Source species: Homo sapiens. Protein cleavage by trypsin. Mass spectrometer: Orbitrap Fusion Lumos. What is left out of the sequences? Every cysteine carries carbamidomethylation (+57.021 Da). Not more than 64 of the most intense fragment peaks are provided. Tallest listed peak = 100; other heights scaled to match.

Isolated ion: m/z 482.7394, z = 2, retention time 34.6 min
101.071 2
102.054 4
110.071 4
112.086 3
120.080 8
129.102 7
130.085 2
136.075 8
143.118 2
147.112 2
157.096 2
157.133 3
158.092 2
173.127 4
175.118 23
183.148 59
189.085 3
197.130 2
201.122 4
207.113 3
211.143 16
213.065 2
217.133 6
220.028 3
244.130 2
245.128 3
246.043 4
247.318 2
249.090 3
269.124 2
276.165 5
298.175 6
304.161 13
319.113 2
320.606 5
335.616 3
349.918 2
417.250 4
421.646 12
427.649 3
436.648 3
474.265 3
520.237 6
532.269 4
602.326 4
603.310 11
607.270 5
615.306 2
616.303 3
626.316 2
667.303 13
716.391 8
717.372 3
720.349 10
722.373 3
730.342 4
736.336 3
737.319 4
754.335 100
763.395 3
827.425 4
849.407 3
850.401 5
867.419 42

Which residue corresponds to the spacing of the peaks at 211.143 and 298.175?
For a gap of 87.032, the match is serine (S), with residue mass 87.032.

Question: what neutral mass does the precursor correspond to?
963.464 Da. Working: subtract the proton mass 1.00728 from the m/z, then multiply by 2.

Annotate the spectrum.
y1 +R (175.118); y2 +E (304.161); y4 +SE (520.237); y5 +F (667.303); y6 +S (754.335); y7 +L (867.419); b2 +PL (211.143); b3 +S (298.175); y1-NH3 (158.092); y7-H2O (849.407); a2 (183.148); internal LS-CO (173.127); internal LS (201.122); Imm-E (102.054); Imm-R-NH3 (112.086); Imm-F (120.080)

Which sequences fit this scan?
PLSFSEER
Certainty: 99%
Lower-ranked matches: none found

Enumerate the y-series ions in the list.
y1, y2, y4, y5, y6 and y7.

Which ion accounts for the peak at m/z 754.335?
At m/z 754.335 the ion is y6, which denotes the last 6 residues (SFSEER), charge 1+.